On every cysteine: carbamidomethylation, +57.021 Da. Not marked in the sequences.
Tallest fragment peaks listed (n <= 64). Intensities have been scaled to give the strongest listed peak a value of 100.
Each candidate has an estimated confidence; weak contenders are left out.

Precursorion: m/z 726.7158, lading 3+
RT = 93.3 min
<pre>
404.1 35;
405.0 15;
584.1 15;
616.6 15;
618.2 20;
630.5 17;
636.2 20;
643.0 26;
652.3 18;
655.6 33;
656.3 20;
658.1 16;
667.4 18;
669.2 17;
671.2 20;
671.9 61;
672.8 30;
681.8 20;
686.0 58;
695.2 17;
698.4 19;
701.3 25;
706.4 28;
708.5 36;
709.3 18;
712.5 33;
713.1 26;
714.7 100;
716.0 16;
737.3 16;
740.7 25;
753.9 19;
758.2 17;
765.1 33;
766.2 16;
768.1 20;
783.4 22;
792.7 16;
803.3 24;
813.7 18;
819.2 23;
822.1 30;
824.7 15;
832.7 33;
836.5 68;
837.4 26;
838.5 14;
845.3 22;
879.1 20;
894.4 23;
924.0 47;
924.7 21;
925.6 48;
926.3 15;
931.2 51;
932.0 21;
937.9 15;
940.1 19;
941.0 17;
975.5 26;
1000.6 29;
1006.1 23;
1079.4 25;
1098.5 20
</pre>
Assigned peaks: no assignments
Candidates: no reliable match
Precursor neutral mass: 2177.126 Da

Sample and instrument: The peptides come from proteins digested with trypsin. Ions fragmented via CID. Fragments were measured at unit resolution, so match them within 0.5 m/z.